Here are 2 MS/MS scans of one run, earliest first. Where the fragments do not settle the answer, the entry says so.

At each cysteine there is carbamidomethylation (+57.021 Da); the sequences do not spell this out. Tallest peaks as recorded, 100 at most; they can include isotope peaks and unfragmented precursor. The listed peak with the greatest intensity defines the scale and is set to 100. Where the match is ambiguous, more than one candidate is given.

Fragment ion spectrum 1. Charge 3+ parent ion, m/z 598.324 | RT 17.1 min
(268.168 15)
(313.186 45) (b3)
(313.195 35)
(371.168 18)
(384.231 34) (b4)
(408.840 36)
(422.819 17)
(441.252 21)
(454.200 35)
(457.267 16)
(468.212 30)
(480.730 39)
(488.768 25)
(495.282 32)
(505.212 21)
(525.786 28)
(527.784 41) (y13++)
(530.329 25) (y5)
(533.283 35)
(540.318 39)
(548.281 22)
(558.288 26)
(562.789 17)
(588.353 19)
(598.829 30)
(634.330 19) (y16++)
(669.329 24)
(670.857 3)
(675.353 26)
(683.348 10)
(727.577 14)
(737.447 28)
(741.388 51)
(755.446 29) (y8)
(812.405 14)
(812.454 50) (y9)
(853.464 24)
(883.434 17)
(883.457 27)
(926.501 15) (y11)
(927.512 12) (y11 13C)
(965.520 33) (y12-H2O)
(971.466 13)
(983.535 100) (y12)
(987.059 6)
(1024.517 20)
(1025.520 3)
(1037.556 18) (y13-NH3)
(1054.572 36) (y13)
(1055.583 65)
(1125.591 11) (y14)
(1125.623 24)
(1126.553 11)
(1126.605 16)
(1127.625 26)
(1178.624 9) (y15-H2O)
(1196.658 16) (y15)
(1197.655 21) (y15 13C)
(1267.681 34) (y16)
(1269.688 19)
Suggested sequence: AQLAAAAAAAGGGGPAGSKAPK (99%)

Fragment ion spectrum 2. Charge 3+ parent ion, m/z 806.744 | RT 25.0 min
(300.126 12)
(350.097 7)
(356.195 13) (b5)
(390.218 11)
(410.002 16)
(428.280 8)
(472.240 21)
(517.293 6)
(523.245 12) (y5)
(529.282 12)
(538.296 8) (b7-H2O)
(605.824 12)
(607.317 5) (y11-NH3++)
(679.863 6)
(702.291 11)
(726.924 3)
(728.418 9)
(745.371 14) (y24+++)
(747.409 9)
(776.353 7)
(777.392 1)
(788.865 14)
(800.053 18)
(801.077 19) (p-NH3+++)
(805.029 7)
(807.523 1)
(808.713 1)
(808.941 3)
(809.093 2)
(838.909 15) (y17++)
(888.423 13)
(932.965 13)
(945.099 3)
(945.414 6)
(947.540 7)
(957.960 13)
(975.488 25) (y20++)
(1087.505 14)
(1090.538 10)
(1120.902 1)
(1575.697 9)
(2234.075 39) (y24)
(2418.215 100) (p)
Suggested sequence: AIGGGLSSVGGGSSTIKYTTTSSSSR (60%)

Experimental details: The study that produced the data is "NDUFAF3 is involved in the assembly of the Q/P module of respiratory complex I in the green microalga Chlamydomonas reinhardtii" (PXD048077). The sample was prepared from Chlamydomonas reinhardtii. Purified mitochondria lysed in DDM/Triton buffer; FLAG or Protein G (anti-TYKY) immunoprecipitation; eluates reduced, alkylated, trypsin digested; nanoElute 2 on Aurora C18 column, 70 min gradient, TIMS-TOF Pro 2, DDA. The sample: material: purified mitochondria; extract: immunoprecipitation eluate. Digestion of the proteins employed trypsin. The mass spectrometer was Q Exactive.